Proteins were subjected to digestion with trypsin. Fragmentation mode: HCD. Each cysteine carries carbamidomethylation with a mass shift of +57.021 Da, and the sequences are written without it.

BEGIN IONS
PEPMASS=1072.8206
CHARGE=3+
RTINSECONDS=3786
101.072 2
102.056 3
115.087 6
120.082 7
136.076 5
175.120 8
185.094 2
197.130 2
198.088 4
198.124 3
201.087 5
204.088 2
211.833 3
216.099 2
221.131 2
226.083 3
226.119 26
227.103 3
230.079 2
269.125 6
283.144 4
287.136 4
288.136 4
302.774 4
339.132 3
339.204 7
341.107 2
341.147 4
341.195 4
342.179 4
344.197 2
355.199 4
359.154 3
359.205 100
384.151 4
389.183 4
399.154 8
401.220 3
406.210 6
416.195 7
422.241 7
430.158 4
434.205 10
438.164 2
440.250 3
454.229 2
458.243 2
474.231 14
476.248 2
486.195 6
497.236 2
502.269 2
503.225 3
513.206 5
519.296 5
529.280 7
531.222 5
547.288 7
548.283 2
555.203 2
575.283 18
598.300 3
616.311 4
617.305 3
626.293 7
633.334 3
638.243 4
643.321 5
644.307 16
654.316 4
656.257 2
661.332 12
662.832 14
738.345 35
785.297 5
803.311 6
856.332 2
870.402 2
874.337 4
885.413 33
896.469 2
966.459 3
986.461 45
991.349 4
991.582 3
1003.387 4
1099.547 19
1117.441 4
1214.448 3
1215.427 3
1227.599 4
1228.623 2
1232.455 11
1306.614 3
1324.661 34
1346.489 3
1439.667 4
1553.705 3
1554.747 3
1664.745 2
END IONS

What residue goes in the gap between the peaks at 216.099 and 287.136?
Gap of 71.037 observed, consistent with residue mass 71.037 for alanine (A).

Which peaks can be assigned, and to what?
m/z 101.072: a2
m/z 102.056: immonium E
m/z 120.082: immonium F
m/z 136.076: immonium Y
m/z 175.120: y1
m/z 185.094: internal PS
m/z 198.088: b3-18
m/z 198.124: internal PQ-28
m/z 201.087: internal EA
m/z 216.099: b3
m/z 226.119: internal PQ
m/z 227.103: internal PE
m/z 230.079: internal ND
m/z 269.125: b4-18
m/z 287.136: b4
m/z 339.204: internal PQL
m/z 341.147: internal NPE
m/z 341.195: y3-18
m/z 342.179: y3-17
m/z 359.205: y3
m/z 399.154: internal PEGD
m/z 406.210: a5
m/z 416.195: b5-18
m/z 430.158: internal AEND
m/z 434.205: b5
m/z 440.250: internal PQLT
m/z 454.229: internal LNPE
m/z 474.231: y4
m/z 519.296: a6
m/z 529.280: b6-18
m/z 547.288: b6
m/z 575.283: y5
m/z 633.334: a7
m/z 643.321: b7-18
m/z 644.307: b7-17
m/z 654.316: y11-17^2
m/z 661.332: b7
m/z 662.832: y11^2
m/z 738.345: y6
m/z 870.402: b9-17
m/z 885.413: y7
m/z 986.461: y8
m/z 1099.547: y9
m/z 1227.599: y10
m/z 1324.661: y11
m/z 1664.745: y14-18

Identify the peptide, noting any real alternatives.
AGSAFLNPEGDSSTEAENDPQLTFYTDPSR (high)